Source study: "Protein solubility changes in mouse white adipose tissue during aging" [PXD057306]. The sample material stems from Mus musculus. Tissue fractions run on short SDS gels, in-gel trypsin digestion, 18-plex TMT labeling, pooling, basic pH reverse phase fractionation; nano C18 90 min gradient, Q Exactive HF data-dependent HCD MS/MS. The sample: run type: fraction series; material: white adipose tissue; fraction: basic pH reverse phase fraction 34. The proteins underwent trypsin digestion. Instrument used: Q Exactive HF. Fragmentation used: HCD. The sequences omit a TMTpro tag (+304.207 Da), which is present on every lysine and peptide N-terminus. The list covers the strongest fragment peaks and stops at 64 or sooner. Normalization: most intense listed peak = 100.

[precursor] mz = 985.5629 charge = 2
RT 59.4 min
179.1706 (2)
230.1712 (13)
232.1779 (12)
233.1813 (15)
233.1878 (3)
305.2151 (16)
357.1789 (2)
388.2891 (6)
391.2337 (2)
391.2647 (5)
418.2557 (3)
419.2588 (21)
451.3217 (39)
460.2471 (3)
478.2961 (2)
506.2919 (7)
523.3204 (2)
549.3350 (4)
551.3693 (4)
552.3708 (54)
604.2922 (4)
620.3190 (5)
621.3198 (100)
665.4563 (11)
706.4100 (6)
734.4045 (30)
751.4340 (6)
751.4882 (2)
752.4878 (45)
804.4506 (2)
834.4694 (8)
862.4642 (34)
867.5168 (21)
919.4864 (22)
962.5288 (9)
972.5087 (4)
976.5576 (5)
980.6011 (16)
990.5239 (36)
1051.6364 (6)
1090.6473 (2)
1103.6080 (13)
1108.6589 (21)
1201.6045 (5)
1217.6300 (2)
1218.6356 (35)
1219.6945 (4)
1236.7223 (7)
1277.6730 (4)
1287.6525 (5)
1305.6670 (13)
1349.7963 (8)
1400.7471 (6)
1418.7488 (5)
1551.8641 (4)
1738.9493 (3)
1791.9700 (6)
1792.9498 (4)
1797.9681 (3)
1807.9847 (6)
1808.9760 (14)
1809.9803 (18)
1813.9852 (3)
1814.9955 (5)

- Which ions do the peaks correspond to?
  y1: 451.32
y2: 552.37
y3: 665.46
y4: 752.49
y5: 867.52
y6: 980.60
y7: 1051.64
y8: 1108.66
y9: 1236.72
y10: 1349.80
y12: 1551.86
b1: 419.26
b2: 506.29
b3: 621.32
b4: 734.40
b5: 862.46
b6: 919.49
b7: 990.52
b8: 1103.61
b9: 1218.64
b10: 1305.67
b11: 1418.75
y8-18: 1090.65
y9-17: 1219.69
b3-17: 604.29
b7-18: 972.51
b9-17: 1201.60
b10-18: 1287.65
b11-18: 1400.75
a1: 391.26
a2: 478.30
a4: 706.41
a5: 834.47
a7: 962.53
a10: 1277.67
p-18(2+): 976.56
internal DIQ: 357.18
cleaved tag: 305.22

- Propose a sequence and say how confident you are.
  NSDIQGALDSITK, 0.99

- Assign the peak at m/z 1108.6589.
  At m/z 1108.6589: y8, corresponding to the last 8 residues (GALDSITK), charge 1+.

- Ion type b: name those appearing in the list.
  b1, b2, b3, b4, b5, b6, b7, b8, b9, b10 and b11.

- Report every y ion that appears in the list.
  y1, y2, y3, y4, y5, y6, y7, y8, y9, y10 and y12.